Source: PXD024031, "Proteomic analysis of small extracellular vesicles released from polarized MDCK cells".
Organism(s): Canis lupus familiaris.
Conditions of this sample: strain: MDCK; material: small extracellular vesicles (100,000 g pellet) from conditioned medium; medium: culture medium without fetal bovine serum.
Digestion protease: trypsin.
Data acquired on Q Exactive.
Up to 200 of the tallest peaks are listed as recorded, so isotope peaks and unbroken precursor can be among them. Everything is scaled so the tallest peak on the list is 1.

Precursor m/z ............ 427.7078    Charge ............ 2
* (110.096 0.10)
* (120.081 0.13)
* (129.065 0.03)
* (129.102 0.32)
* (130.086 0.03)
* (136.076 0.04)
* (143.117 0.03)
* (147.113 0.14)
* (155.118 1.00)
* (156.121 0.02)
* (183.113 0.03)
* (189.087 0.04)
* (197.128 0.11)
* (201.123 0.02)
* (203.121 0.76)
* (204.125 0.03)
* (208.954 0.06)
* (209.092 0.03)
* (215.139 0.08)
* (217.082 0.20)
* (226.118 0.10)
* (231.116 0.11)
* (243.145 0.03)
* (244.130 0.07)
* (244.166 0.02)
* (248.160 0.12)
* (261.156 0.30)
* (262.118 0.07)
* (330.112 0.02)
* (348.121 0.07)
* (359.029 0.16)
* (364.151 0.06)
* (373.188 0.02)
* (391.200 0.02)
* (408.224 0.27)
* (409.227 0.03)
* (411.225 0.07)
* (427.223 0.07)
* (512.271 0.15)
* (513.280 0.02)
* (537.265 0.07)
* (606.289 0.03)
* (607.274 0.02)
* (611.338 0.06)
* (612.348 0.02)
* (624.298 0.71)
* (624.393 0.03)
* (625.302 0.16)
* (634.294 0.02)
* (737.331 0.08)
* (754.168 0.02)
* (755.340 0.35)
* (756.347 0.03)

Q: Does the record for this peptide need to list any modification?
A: No modifications to list.

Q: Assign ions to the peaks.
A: 147.113 is y1; 261.156 is y2; 408.224 is y3; 537.265 is y4; 624.298 is y5; 755.340 is y6; 231.116 is b2; 129.102 is y1-H2O; 130.086 is y1-NH3; 243.145 is y2-H2O; 244.130 is y2-NH3; 391.200 is y3-NH3; 606.289 is y5-H2O; 607.274 is y5-NH3; 737.331 is y6-H2O; 203.121 is a2; 189.087 is int. SE-CO; 217.082 is int. SE; 262.118 is int. FN; 330.112 is int. MSE-H2O; 348.121 is int. MSE; 364.151 is int. SEF; 120.081 is immonium F; 204.125 is a2 isotope; 409.227 is y3 isotope; 625.302 is y5 isotope; 756.347 is y6 isotope

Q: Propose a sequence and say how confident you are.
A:
#1 VMSEFNK - confident, 99%

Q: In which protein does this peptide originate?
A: CD63 antigen (CD63, A0A8C0RX07), residues 433 to 439.